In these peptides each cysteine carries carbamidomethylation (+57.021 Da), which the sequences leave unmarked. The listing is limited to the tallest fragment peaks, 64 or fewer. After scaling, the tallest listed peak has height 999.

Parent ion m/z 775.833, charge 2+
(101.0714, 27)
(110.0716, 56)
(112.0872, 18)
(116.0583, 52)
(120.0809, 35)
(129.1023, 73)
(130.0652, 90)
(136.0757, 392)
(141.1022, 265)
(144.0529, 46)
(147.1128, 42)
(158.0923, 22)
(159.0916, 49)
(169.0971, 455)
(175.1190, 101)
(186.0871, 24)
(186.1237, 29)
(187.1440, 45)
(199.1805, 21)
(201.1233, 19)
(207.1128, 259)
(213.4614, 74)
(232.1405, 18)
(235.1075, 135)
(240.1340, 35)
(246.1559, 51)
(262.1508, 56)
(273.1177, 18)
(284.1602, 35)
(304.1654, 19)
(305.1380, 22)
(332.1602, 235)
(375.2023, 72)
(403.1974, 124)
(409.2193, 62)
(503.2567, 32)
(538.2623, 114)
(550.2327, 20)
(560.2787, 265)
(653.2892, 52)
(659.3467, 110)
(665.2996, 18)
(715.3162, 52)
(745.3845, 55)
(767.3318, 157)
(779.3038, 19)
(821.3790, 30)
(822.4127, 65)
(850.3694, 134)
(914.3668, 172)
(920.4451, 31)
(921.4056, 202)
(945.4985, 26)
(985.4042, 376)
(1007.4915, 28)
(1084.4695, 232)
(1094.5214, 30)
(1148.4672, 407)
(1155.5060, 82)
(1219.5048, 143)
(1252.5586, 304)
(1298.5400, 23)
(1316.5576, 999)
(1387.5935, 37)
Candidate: YAPAYAM[Oxidation]NDEFSR
Match probability: 99%
Runners-up: nothing close
Modified residues: oxidation on M7 | Formula: C68H95N17O23S | Intensity explained: 79% | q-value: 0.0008 | Specificity: one end was not made by the enzyme
Fragment assignments: 175.12 [y1] | 262.15 [y2] | 409.22 [y3] | 538.26 [y4] | 653.29 [y5] | 767.33 [y6] | 914.37 [y7] | 985.40 [y8] | 1148.47 [y9] | 1219.50 [y10] | 1316.56 [y11] | 1387.59 [y12] | 235.11 [b2] | 332.16 [b3] | 403.20 [b4] | 158.09 [y1-NH3] | 850.37 [y7-CH4SO] | 921.41 [y8-CH4SO] | 1084.47 [y9-CH4SO] | 1155.51 [y10-CH4SO] | 1252.56 [y11-CH4SO] | 1298.54 [y11-H2O] | 207.11 [a2] | 304.17 [a3] | 375.20 [a4] | 141.10 [internal AP-CO] | 169.10 [internal AP] | 240.13 [internal APA] | 550.23 [internal PAYAM[Oxidation]] | 112.09 [immonium R-NH3] | 120.08 [immonium F] | 136.08 [immonium Y]

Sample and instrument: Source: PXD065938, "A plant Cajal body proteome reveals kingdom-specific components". The sample is from Nicotiana benthamiana. Peptides were produced with trypsin as the protease. Multiply charged fragments may be listed at their singly charged m/z, since the data were charge-deconvoluted.